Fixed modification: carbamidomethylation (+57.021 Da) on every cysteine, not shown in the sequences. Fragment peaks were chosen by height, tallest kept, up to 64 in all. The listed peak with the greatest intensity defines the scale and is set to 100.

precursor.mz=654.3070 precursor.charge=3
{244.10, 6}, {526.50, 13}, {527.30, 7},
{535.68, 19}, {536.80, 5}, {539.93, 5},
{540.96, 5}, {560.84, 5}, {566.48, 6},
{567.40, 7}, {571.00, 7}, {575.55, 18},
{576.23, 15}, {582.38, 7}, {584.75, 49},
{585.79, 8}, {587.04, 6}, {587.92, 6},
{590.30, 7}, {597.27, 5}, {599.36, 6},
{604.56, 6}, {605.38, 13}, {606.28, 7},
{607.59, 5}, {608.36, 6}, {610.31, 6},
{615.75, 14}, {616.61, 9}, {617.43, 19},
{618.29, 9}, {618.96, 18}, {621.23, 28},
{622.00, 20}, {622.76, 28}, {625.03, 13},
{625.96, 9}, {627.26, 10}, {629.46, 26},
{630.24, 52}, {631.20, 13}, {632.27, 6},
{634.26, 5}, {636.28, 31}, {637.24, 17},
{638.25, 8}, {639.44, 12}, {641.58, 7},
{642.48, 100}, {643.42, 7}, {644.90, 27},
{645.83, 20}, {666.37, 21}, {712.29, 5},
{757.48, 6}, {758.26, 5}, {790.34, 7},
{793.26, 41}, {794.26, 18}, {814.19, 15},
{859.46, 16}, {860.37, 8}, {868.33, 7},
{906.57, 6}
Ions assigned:
ion	m/z
y2	244.10
y6	630.24
y7	793.26
y8	906.57
y10++	587.92
b10++	584.75
b11-H3PO4++	617.43
y6 isotope	631.20
y7 isotope	794.26
Proposed peptide: VRSPPSYS[Phospho]TLYPSSDPK
Est. probability: 0.40
Alternative assignments: VRSPPS[Phospho]YSTLYPSSDPK - 0.25; VRS[Phospho]PPSYSTLYPSSDPK - 0.15; VRSPPSYST[Phospho]LYPSSDPK - 0.10
Same sequence; the site is what is uncertain.
Measured neutral mass: 1959.899 Da

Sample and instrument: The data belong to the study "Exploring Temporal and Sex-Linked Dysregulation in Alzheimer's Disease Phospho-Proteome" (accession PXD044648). The sample under study is from Mus musculus. Recorded for this sample: material: hippocampus; time: 9 months of age; extract: TiO2-enriched phosphopeptides. Enzymatic digestion was performed using trypsin. Tandem mass spectra were obtained on LTQ Orbitrap Elite by means of CID fragmentation. MS2 resolution: low (0.5 m/z tolerance).